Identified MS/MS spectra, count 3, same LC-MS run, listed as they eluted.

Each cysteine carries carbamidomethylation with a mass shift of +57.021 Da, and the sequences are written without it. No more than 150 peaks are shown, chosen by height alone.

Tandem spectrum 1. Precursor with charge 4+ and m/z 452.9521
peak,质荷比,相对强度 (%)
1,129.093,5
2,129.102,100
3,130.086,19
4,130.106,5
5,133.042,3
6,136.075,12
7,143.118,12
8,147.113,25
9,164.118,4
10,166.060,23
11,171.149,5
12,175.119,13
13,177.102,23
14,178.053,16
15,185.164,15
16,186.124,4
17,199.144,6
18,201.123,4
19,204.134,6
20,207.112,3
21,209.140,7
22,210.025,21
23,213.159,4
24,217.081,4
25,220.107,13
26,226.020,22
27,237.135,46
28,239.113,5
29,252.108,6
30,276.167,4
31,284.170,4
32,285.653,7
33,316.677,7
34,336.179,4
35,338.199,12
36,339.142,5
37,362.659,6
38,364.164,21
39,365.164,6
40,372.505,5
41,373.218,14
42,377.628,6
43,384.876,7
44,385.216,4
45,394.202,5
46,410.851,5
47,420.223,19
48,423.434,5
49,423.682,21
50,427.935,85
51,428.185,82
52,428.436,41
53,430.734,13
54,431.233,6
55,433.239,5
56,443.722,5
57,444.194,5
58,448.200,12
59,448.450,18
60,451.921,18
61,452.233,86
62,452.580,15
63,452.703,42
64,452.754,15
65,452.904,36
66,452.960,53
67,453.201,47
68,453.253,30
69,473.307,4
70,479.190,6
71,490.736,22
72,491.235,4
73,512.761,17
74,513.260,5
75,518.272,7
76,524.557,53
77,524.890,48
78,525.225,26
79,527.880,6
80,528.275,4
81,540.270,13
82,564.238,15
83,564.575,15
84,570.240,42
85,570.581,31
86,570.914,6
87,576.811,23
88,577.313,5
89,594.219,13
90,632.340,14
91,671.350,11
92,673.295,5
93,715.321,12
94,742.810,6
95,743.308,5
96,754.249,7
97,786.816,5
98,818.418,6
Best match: VHSGERPYKCDDCGK isolated at M+1
Estimated confidence: 99%
What each peak is: 129.102: y1-H2O | 130.086: y1-NH3 | 130.106: y1-H2O isotope | 133.042: immonium C(cam) | 136.075: immonium Y | 147.113: y1 | 186.124: y2-H2O | 204.134: y2 | 209.140: a2 | 237.135: b2 | 364.164: y3 | 365.164: y3 isotope | 377.628: y6++ | 427.935: y14++++ | 428.185: y14++++ isotope | 428.436: y14++++ 2nd isotope | 448.200: precursor-H2O++++ | 448.450: precursor-H2O++++ isotope | 452.703: precursor++++ | 479.190: y4 | 524.557: y13+++ | 524.890: y13+++ isotope | 525.225: y13+++ 2nd isotope | 570.240: y14+++ | 594.219: y5 | 742.810: y12++ | 743.308: y12++ isotope | 754.249: y6

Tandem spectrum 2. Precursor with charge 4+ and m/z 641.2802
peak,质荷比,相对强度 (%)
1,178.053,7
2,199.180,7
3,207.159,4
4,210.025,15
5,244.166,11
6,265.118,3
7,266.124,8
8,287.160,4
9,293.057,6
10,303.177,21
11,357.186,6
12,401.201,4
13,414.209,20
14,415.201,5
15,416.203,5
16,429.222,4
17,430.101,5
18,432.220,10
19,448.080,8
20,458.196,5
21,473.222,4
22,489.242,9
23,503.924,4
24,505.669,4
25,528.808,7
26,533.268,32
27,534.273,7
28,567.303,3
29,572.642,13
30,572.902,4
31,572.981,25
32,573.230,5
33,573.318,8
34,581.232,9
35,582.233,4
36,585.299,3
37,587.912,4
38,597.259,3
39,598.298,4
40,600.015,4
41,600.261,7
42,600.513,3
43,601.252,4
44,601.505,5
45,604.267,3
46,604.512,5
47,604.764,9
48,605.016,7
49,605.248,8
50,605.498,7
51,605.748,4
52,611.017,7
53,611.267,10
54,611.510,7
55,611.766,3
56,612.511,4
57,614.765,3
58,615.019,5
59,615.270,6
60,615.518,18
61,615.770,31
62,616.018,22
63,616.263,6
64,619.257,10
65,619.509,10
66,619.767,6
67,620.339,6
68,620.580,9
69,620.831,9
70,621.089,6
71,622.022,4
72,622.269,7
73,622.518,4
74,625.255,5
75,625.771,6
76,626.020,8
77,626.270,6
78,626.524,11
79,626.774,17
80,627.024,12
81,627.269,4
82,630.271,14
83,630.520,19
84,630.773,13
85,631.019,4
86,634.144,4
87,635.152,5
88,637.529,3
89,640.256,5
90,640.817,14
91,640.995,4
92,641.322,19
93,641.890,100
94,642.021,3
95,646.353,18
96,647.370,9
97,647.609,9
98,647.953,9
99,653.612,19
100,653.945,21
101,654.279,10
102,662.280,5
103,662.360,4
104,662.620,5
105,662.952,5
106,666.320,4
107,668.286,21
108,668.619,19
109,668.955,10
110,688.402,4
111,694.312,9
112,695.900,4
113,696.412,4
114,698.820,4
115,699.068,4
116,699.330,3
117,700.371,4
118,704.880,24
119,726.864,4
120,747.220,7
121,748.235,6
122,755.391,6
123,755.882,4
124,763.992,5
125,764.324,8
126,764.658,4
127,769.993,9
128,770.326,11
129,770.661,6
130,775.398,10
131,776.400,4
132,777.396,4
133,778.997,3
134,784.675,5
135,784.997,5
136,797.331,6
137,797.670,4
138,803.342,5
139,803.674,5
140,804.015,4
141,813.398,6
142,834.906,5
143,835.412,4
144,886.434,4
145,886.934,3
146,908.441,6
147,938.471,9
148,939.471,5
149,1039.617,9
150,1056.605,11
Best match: HQEGEIFDTEKEKYEITEQR with an iron(III) ion in place of three protons (+52.911 Da); the site is not settled
Estimated confidence: 90%
What each peak is: 266.124: b2 | 303.177: y2 | 414.209: y3-H2O | 432.220: y3 | 448.080: b3 | 473.222: internal EITE | 533.268: y4 | 534.273: y4 isotope | 598.298: y9++ | 634.144: b5 | 646.353: y5 | 726.864: y11++ | 747.220: b6 | 775.398: y6 | 776.400: y6 isotope | 777.396: y12++ | 834.906: y13++ | 835.412: y13++ isotope | 908.441: y14++

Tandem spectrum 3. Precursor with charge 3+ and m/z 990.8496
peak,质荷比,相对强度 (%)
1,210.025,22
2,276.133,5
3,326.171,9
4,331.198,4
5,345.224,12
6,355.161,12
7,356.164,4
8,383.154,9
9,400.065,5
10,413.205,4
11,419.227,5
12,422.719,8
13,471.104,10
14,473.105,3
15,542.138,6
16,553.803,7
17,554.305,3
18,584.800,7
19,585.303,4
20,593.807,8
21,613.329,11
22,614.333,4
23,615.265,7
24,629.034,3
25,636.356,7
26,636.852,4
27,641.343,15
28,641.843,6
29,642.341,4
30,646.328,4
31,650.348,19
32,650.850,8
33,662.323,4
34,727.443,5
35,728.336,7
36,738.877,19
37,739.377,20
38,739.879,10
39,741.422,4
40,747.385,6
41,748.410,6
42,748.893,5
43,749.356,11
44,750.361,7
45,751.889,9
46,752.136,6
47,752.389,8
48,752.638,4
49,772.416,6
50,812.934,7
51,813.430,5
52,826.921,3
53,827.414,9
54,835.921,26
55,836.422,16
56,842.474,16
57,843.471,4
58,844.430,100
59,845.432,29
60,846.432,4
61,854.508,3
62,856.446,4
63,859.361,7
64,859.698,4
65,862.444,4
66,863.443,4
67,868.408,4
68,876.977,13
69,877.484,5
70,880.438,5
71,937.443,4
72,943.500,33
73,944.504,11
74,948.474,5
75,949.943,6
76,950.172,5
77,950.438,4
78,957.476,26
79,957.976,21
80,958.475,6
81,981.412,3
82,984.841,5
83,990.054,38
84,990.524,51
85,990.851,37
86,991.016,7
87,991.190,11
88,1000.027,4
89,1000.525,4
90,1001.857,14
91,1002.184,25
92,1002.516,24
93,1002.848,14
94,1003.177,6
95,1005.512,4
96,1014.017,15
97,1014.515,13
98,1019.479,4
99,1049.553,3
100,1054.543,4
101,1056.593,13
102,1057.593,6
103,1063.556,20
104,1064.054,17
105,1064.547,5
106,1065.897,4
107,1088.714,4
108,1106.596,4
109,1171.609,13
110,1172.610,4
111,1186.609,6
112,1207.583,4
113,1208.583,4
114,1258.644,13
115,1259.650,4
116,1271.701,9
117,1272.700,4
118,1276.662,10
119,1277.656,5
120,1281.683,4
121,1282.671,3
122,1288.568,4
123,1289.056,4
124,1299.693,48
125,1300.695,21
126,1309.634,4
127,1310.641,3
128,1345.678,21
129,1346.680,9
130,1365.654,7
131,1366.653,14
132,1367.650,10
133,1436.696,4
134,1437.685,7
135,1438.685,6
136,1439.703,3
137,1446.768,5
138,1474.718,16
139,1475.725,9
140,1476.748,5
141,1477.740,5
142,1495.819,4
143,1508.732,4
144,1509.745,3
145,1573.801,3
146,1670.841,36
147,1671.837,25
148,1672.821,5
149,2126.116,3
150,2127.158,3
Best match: LRTKVEN[+0.9840]GEGTIPVESSDIVPTWDGIR isolated at M+1
Estimated confidence: 90%
What each peak is: 326.171: internal PVE | 345.224: y3 | 413.205: internal PVES | 422.719: y7++ | 584.800: b11-H2O++ | 585.303: b11-H2O++ isotope | 593.807: b11++ | 615.265: internal PVESSD | 641.343: b12-H2O++ | 641.843: b12-H2O++ isotope | 642.341: b12-H2O++ 2nd isotope | 646.328: y5 | 650.348: b12++ | 650.850: b12++ isotope | 727.443: b6 | 747.385: y6 | 748.410: b14++ | 812.934: b15++ | 813.430: b15++ isotope | 826.921: y15-H2O++ | 827.414: y7-NH3 | 835.921: y15++ | 836.422: y15++ isotope | 842.474: b7 | 843.471: b7 isotope | 844.430: y7 | 845.432: y7 isotope | 846.432: y7 2nd isotope | 856.446: b16++ | 943.500: y8 | 944.504: y8 isotope | 948.474: b18-H2O++ | 957.476: b18++ | 957.976: b18++ isotope | 958.475: b18++ 2nd isotope | 984.841: precursor-NH3+++ | 1005.512: b19-NH3++ | 1014.017: b19++ | 1014.515: b19++ isotope | 1054.543: b20-H2O++ | 1056.593: y9 | 1057.593: y9 isotope | 1063.556: b20++ | 1064.054: b20++ isotope | 1064.547: b20++ 2nd isotope | 1171.609: y10 | 1172.610: y10 isotope | 1186.609: b11 | 1258.644: y11 | 1259.650: y11 isotope | 1271.701: a12 | 1272.700: a12 isotope | 1281.683: b12-H2O | 1282.671: b12-NH3 | 1299.693: b12 | 1300.695: b12 isotope | 1345.678: y12 | 1346.680: y12 isotope | 1474.718: y13 | 1475.725: y13 isotope | 1495.819: b14 | 1573.801: y14 | 1670.841: y15 | 1671.837: y15 isotope | 2126.116: b20

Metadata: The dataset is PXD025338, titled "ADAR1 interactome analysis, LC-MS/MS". The sample was sourced from Homo sapiens. Recorded for this sample: strain: HEK-293T; material: cells. The proteins underwent trypsin digestion. Instrument: Q Exactive; fragmentation: HCD.